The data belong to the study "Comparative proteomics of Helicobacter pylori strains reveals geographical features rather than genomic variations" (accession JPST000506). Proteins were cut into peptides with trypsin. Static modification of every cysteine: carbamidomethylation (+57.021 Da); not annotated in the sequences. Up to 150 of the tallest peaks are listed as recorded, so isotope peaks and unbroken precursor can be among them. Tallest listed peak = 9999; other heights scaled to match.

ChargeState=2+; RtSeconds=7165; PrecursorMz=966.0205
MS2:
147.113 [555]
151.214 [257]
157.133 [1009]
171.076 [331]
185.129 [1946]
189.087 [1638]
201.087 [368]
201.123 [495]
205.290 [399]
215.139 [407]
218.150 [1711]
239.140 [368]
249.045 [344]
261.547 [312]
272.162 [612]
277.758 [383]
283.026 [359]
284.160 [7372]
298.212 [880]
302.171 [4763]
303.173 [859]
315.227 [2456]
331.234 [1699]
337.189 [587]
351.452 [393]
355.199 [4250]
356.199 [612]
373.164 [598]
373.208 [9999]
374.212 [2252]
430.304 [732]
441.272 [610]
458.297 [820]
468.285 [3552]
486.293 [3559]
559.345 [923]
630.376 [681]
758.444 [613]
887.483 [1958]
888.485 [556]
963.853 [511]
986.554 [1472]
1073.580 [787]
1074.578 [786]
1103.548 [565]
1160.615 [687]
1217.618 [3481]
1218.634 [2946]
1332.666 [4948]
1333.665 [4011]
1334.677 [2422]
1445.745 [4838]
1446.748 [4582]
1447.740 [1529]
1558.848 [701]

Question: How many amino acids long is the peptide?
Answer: The peptide has 19 residues.

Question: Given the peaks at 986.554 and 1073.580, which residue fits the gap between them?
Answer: A residue mass of 87.032, that of serine (S), matches the observed gap of 87.026.

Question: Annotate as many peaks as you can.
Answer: y1 = 147.113 | y2 = 218.150 | y3 = 331.234 | y4 = 430.304 | y5 = 559.345 | y6 = 630.376 | y7 = 758.444 | y8 = 887.483 | y9 = 986.554 | y10 = 1073.580 | y11 = 1160.615 | y13 = 1332.666 | y14 = 1445.745 | y15 = 1558.848 | b2 = 189.087 | b3 = 302.171 | b4 = 373.208 | b5 = 486.293 | y2-NH3 = 201.123 | b2-H2O = 171.076 | b3-H2O = 284.160 | b4-H2O = 355.199 | b5-H2O = 468.285 | a5 = 458.297 | internal IA-CO = 157.133 | internal IA = 185.129 | internal AE = 201.087 | internal SIA = 272.162 | internal IAI = 298.212 | b3 M+1 = 303.173 | b4-H2O M+1 = 356.199 | b4 M+1 = 374.212 | y8 M+1 = 888.485 | y10 M+1 = 1074.578 | y13 M+1 = 1333.665 | y13 M+2 = 1334.677 | y14 M+1 = 1446.748 | y14 M+2 = 1447.740

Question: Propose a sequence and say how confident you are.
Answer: TSIAIIDGSSVEQAEVLAK
Reliability: near certain, 99%

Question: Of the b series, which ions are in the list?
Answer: b2, b3, b4 and b5.

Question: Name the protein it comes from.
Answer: Multifunctional fusion protein (rpoB, A0A387K4T1, Helicobacter pylori), residues 2614 to 2632.